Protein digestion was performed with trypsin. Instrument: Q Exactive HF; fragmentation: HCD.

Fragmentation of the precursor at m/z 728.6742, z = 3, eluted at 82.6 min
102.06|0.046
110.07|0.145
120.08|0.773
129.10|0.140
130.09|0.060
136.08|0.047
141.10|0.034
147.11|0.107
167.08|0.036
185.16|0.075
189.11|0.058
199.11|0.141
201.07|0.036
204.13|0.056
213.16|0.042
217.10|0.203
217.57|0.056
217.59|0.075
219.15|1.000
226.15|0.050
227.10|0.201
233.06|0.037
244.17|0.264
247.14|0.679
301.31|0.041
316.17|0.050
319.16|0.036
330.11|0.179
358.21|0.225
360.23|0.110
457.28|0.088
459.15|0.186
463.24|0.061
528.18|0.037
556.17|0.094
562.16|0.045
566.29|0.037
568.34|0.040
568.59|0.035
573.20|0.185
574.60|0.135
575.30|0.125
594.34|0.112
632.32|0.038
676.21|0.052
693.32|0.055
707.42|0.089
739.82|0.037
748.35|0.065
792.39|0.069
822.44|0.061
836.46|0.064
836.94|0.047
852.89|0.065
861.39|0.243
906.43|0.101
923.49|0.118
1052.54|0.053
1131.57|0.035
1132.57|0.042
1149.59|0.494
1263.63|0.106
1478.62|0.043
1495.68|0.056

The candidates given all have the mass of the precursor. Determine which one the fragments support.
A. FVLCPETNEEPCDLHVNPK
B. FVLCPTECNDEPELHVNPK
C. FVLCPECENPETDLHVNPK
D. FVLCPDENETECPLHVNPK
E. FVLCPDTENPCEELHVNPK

C: FVLCPECENPETDLHVNPK.

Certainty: 0.99
Fragment matches:
102.06,imm. E
110.07,imm. H
120.08,imm. F
129.10,y1-H2O+
130.09,y1-NH3+
147.11,y1+
185.16,internal VL-CO
189.11,internal LC-CO
199.11,internal PE-CO
201.07,internal CP
213.16,internal VL
217.10,internal LC
219.15,a2+
226.15,y2-H2O+
227.10,internal PE
233.06,internal EC
244.17,y2+
247.14,b2+
316.17,internal VLC
330.11,internal CPE
358.21,y3+
360.23,b3+
457.28,y4+
459.15,internal PECE
463.24,b4+
566.29,y10-H2O++
573.20,internal PECEN
575.30,y10++
594.34,y5+
632.32,y11++
693.32,internal PETDLH
707.42,y6+
748.35,y13++
822.44,y7+
852.89,y15-NH3++
861.39,y15++
923.49,y8+
1052.54,y9+
1131.57,y10-H2O+
1132.57,y10-NH3+
1149.59,y10+
1263.63,y11+
1495.68,y13+